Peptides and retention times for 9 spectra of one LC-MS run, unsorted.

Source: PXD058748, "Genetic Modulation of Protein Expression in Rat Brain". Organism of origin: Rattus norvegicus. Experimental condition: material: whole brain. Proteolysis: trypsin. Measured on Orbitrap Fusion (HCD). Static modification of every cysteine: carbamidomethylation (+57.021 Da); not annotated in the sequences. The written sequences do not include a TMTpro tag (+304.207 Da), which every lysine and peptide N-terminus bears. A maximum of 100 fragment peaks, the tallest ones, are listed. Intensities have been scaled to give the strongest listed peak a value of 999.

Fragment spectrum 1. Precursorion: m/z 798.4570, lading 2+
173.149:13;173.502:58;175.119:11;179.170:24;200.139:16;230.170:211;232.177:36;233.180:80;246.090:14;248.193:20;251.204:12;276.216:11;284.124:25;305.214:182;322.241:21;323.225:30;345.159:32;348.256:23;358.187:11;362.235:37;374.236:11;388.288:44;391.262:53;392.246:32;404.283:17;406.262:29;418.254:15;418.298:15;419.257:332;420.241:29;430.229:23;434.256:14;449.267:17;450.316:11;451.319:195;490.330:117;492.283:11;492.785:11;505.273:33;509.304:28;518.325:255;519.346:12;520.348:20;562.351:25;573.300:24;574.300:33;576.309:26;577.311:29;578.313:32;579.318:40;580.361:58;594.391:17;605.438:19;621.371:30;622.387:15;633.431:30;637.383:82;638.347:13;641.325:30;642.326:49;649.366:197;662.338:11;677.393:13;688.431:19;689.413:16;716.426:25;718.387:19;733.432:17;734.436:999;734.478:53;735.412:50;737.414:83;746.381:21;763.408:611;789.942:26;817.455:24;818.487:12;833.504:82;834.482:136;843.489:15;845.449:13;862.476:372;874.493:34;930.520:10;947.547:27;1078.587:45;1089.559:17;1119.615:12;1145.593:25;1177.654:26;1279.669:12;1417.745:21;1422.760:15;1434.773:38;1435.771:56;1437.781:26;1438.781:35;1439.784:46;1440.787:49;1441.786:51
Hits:
* NVMNVPGEK (confident, 99%)
Peak labels:
internal MN	246.09
internal PGE	284.12
whole tag	305.21
internal VMN	345.16
a1	391.26
b1	419.26
y1	451.32
a2	490.33
b2	518.33
y2-H2O	562.35
y2	580.36
a3	621.37
y3	637.38
b3	649.37
y4-H2O	716.43
y4	734.44
a4	735.41
b4-NH3	746.38
b4	763.41
p-NH3++	789.94
y5	833.50
a5	834.48
b5-NH3	845.45
b5	862.48
y6-NH3	930.52
y6	947.55
y7	1078.59
b8	1145.59
y8	1177.65
tR = 42.0 min

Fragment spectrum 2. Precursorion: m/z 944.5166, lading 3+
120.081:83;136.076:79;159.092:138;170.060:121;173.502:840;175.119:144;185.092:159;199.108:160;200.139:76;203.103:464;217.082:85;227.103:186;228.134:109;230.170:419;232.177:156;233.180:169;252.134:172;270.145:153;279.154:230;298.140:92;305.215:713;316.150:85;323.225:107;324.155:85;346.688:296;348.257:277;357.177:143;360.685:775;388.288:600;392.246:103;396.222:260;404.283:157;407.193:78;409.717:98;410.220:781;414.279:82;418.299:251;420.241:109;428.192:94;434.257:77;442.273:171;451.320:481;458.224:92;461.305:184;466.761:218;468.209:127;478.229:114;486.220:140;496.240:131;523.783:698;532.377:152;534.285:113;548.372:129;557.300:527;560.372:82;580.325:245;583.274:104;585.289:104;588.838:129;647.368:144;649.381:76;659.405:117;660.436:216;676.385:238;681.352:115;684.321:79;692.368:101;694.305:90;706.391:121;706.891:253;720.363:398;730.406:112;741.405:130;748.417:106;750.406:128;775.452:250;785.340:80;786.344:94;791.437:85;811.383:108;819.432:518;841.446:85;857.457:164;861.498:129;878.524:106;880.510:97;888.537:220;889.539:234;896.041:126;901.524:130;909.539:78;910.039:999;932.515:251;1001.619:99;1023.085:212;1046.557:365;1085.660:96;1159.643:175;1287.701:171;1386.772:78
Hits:
* HDYVLNIQVKPEPTASEVSP (confident, 99%)
Peak labels:
imm. Y	136.08
y2-H2O	185.09
y2	203.10
b2-H2O++	270.15
b2++	279.15
internal SEV-H2O	298.14
whole tag	305.22
internal SEV	316.15
internal PEP	324.16
internal PTAS	357.18
b3++	360.69
b4++	410.22
a1	414.28
b1	442.27
b5++	466.76
internal PTASE	486.22
internal PEPTA	496.24
b6++	523.78
b2	557.30
b7++	580.33
internal PEPTAS	583.27
internal PTASEV	585.29
internal KPE	659.41
internal QVK	660.44
a3	692.37
b3	720.36
a4	791.44
b4	819.43
b10-NH3++	901.52
b10++	910.04
b5	932.52
b12++	1023.09
b6	1046.56
b7	1159.64
b8	1287.70
b9	1386.77
tR = 74.5 min

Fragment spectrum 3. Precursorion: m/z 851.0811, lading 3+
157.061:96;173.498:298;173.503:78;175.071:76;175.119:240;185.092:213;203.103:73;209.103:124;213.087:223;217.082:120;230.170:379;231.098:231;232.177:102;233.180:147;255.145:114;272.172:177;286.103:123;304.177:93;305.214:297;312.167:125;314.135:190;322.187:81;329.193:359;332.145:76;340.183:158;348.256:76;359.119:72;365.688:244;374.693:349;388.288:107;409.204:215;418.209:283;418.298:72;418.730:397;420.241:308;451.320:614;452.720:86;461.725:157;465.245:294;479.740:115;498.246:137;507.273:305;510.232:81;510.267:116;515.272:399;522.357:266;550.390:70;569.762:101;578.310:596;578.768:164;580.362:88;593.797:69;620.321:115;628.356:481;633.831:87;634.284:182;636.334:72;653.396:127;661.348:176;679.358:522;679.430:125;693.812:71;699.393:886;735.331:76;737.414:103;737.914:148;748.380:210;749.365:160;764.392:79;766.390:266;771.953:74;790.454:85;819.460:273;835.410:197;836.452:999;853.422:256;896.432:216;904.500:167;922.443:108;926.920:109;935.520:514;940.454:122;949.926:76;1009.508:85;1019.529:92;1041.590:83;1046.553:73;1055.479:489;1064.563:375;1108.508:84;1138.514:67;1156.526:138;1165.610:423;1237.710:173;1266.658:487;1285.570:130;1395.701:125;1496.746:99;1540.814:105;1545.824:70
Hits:
* DSATSSSDTETTEVHALWGPR (confident, 99%)
Peak labels:
internal SS-H2O	157.06
internal SS	175.07
y1	175.12
internal TT-H2O	185.09
internal TT	203.10
internal HA	209.10
internal TE-H2O	213.09
internal DT	217.08
internal TE	231.10
y2-NH3	255.15
y2	272.17
whole tag	305.21
y3-NH3	312.17
internal TET-H2O	314.14
internal HAL	322.19
y3	329.19
internal TET	332.15
y7++	418.73
b1	420.24
y4-NH3	498.25
b2	507.27
y4	515.27
b3	578.31
y5	628.36
y11++	633.83
b4-H2O	661.35
b4	679.36
y6	699.39
b5-H2O	748.38
b5	766.39
b6-H2O	835.41
y7	836.45
b6	853.42
b7-H2O	922.44
b15++	926.92
y8	935.52
b7	940.45
y9-H2O	1046.55
b8	1055.48
y9	1064.56
b9-H2O	1138.51
b9	1156.53
y10	1165.61
y11	1266.66
b10	1285.57
y12	1395.70
y13	1496.75
tR = 49.1 min

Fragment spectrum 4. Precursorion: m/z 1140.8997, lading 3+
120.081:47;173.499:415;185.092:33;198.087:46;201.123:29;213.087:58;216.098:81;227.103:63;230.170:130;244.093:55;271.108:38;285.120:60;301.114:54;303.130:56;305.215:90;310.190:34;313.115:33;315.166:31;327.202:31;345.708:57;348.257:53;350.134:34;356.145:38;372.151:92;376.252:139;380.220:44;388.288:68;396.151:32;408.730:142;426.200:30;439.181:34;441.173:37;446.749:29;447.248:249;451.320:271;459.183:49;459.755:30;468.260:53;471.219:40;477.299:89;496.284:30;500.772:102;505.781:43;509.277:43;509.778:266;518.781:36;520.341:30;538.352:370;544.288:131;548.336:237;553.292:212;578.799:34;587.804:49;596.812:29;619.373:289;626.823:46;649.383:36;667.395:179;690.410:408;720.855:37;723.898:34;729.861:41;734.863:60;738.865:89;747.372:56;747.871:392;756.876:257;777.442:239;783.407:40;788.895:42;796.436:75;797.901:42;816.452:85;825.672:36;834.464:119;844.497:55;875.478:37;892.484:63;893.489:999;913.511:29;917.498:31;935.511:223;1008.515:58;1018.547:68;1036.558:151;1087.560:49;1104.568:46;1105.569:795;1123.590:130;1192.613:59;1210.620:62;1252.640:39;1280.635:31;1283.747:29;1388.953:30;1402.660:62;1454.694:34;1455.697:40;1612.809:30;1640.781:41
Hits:
* ATAAASGTTSSSNTVVAGQDSFPDPEESK (confident, 99%)
Peak labels:
imm. F	120.08
internal PD-CO	185.09
internal NT-H2O	198.09
internal TV	201.12
internal PD	213.09
internal NT	216.10
internal PE	227.10
internal QD	244.09
internal SNT-H2O	285.12
internal GQD	301.11
internal SNT	303.13
whole tag	305.22
internal NTV	315.17
internal VVAG	327.20
a1	348.26
internal DSF	350.13
internal PEE	356.15
internal AGQD	372.15
b1	376.25
internal PDPE	439.18
y5++	447.25
y1	451.32
b2	477.30
a3	520.34
y2	538.35
y7-H2O++	544.29
b3	548.34
y7++	553.29
b4	619.37
y8++	626.82
y3-H2O	649.38
y3	667.40
b5	690.41
b6	777.44
y4	796.44
b7-H2O	816.45
b7	834.46
y5-H2O	875.48
y5	893.49
b8-H2O	917.50
b8	935.51
y6	1008.52
b9-H2O	1018.55
b9	1036.56
y7-H2O	1087.56
y7	1105.57
b10	1123.59
b11-H2O	1192.61
b11	1210.62
y8	1252.64
y10	1454.69
y10 M+1	1455.70
tR = 54.8 min

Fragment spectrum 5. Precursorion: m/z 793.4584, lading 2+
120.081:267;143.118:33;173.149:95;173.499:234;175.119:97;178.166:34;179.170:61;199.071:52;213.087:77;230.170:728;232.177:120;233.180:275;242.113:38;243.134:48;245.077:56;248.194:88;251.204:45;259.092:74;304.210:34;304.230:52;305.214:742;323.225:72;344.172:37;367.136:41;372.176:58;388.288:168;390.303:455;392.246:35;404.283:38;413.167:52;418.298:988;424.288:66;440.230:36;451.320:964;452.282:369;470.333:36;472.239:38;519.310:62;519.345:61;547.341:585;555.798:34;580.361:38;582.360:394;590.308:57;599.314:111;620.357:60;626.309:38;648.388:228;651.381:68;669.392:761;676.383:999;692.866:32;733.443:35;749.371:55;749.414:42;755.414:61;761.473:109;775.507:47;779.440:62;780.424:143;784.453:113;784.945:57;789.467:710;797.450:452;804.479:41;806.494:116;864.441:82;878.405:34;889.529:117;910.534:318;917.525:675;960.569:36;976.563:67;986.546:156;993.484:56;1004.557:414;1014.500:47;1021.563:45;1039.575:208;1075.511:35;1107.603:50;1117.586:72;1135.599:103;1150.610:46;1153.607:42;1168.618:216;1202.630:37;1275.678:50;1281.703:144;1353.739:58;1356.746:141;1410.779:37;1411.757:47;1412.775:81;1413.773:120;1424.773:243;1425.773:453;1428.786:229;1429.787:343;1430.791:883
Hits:
* LEELQSMK (confident, 99%)
Peak labels:
internal EL	243.13
internal EE	259.09
whole tag	305.21
internal EEL	372.18
a1	390.30
b1	418.30
y1	451.32
a2	519.35
b2	547.34
y2	582.36
a3	648.39
y3-H2O	651.38
y3	669.39
b3	676.38
a4	761.47
y4-H2O	779.44
y4-NH3	780.42
p-H2O++	784.45
p-NH3++	784.95
b4	789.47
y4	797.45
a5	889.53
y5	910.53
b5	917.53
a6	976.56
b6-H2O	986.55
b6	1004.56
y6-H2O	1021.56
y6	1039.58
a7	1107.60
b7-H2O	1117.59
b7	1135.60
y7-H2O	1150.61
y7	1168.62
tR = 67.4 min

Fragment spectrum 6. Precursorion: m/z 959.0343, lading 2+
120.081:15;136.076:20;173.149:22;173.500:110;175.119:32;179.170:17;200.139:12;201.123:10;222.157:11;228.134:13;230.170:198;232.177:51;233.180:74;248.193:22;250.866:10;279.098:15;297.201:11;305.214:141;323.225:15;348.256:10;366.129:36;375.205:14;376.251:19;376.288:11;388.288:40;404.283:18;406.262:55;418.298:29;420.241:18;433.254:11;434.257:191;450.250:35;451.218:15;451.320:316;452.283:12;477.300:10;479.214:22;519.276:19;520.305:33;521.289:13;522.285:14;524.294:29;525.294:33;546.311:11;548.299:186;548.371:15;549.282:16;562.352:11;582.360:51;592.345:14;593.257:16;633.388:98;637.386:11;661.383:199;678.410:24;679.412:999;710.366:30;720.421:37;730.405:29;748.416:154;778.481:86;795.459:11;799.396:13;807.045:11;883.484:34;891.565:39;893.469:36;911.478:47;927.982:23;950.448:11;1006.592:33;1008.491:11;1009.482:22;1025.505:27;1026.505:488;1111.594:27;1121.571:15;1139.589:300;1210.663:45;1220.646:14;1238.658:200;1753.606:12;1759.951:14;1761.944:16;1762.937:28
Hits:
* ENLSYDLVPMK (confident, 99%)
Peak labels:
imm. Y	136.08
internal NL-CO	200.14
internal LS	201.12
internal NL	228.13
internal YD	279.10
whole tag	305.21
internal SYD	366.13
a1	406.26
b1	434.26
y1	451.32
internal LSYD	479.21
a2	520.31
b2	548.30
y2	582.36
a3	633.39
b3	661.38
y3	679.41
a4	720.42
b4-H2O	730.41
b4	748.42
y4	778.48
a5	883.48
y5	891.57
b5-H2O	893.47
b5	911.48
y6	1006.59
b6-H2O	1008.49
b6-NH3	1009.48
b6	1026.51
a7	1111.59
b7-H2O	1121.57
b7	1139.59
a8	1210.66
b8-H2O	1220.65
b8	1238.66
tR = 81.2 min

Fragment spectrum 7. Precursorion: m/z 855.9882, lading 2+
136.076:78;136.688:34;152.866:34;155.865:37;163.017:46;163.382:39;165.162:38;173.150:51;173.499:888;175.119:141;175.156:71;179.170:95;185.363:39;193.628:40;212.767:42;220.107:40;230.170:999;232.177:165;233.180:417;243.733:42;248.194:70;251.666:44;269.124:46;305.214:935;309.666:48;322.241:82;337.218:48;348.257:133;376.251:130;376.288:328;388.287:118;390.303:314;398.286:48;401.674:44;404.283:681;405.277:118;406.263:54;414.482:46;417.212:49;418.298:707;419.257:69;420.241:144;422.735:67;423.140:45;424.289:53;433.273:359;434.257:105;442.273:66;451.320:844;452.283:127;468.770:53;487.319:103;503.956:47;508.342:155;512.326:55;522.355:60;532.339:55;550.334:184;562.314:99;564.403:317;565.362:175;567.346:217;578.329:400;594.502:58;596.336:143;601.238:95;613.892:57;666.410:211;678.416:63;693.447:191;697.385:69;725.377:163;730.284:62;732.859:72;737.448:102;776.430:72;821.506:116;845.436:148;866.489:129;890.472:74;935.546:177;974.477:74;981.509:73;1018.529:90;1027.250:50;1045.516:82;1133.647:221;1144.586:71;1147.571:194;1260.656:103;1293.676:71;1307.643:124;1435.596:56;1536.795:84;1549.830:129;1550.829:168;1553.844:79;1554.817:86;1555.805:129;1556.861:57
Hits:
* LCPTNQEIK (confident, 99%)
Peak labels:
whole tag	305.21
a1	390.30
b1	418.30
y1	451.32
a2	550.33
y2	564.40
b2	578.33
y3	693.45
b4	776.43
y4	821.51
b5	890.47
y5	935.55
b6	1018.53
y7	1133.65
b7	1147.57
b8	1260.66
y8	1293.68
tR = 40.7 min

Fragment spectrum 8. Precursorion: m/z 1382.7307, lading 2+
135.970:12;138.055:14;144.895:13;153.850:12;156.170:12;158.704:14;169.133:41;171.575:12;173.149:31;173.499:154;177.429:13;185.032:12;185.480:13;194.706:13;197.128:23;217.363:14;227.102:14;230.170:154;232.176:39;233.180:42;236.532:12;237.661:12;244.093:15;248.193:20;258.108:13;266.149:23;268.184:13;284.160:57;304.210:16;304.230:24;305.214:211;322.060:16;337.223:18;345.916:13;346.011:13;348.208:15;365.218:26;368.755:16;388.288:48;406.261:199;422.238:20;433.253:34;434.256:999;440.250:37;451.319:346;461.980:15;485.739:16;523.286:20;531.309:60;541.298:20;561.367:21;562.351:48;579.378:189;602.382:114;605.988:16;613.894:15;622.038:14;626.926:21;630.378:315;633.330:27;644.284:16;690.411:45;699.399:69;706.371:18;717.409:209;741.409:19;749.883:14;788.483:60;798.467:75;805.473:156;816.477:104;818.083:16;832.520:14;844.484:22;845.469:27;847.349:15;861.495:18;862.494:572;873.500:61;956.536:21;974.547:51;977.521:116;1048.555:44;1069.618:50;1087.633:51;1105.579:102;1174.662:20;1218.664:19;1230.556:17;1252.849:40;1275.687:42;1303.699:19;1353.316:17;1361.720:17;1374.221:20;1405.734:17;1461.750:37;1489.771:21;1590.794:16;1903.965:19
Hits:
* EPVSVGTLSEGEGLGADGPEQK (confident, 99%)
Peak labels:
internal PV-CO	169.13
internal PV	197.13
internal PE	227.10
internal GEG	244.09
internal EQ	258.11
internal PVS-H2O	266.15
internal PVS	284.16
whole tag	305.21
a1	406.26
b1	434.26
internal PVSVG	440.25
y1	451.32
b2	531.31
internal PVSVGT	541.30
y2-H2O	561.37
y2-NH3	562.35
y2	579.38
a3	602.38
b3	630.38
y3-H2O	690.41
b4-H2O	699.40
b4	717.41
a5	788.48
b5-H2O	798.47
y4	805.47
b5	816.48
y5-H2O	844.48
y5-NH3	845.47
y5	862.49
b6	873.50
b7-H2O	956.54
b7	974.55
y6	977.52
y7	1048.56
b8-H2O	1069.62
b8	1087.63
y8	1105.58
b9	1174.66
y9	1218.66
y10	1275.69
b10	1303.70
p-NH3++	1374.22
y12	1461.75
b12	1489.77
y13	1590.79
tR = 67.4 min

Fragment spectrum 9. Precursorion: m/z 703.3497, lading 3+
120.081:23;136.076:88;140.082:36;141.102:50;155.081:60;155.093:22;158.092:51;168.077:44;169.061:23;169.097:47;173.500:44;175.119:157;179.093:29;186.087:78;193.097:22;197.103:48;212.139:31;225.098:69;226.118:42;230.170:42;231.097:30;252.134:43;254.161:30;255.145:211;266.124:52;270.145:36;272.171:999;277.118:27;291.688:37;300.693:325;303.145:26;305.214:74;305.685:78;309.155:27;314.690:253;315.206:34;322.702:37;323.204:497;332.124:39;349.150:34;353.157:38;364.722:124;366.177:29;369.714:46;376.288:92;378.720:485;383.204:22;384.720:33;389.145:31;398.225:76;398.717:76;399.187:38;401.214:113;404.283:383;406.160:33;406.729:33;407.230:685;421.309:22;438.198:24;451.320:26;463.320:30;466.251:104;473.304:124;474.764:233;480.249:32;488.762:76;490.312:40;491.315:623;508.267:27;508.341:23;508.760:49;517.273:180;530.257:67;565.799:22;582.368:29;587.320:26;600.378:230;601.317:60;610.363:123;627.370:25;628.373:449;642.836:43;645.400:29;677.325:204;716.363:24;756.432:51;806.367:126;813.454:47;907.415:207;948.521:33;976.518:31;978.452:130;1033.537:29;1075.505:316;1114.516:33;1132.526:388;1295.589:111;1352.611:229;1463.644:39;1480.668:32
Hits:
* VSHQGYGPATEFEEPR (confident, 99%)
Peak labels:
imm. F	120.08
imm. Y	136.08
internal PA-CO	141.10
internal GP	155.08
y1-NH3	158.09
internal PA	169.10
y1	175.12
internal QG	186.09
internal SH-CO	197.10
internal SH	225.10
internal GPA	226.12
internal TE	231.10
internal PAT-H2O	252.13
y2-H2O	254.16
y2-NH3	255.15
internal HQ	266.12
internal PAT	270.15
y2	272.17
internal EF	277.12
whole tag	305.21
b3-H2O++	305.69
b3++	314.69
internal QGY	349.15
internal SHQ	353.16
b4-H2O++	369.71
a1	376.29
b4++	378.72
y3-H2O	383.20
b5-H2O++	398.23
b5-NH3++	398.72
internal PATE	399.19
y3	401.21
b1	404.28
internal EFE	406.16
b5++	407.23
a2	463.32
b2-H2O	473.30
b6-NH3++	480.25
b6++	488.76
b2	491.32
b7-H2O++	508.27
b7-NH3++	508.76
b7++	517.27
y4	530.26
b8++	565.80
a3	600.38
b9++	601.32
b3-H2O	610.36
b3	628.37
b10-H2O++	642.84
y5	677.33
b11++	716.36
b4	756.43
y6	806.37
b5	813.45
y7	907.42
a6	948.52
b6	976.52
y8	978.45
b7	1033.54
y9	1075.51
y10-H2O	1114.52
y10	1132.53
y11	1295.59
y12	1352.61
y13-NH3	1463.64
y13	1480.67
tR = 35.6 min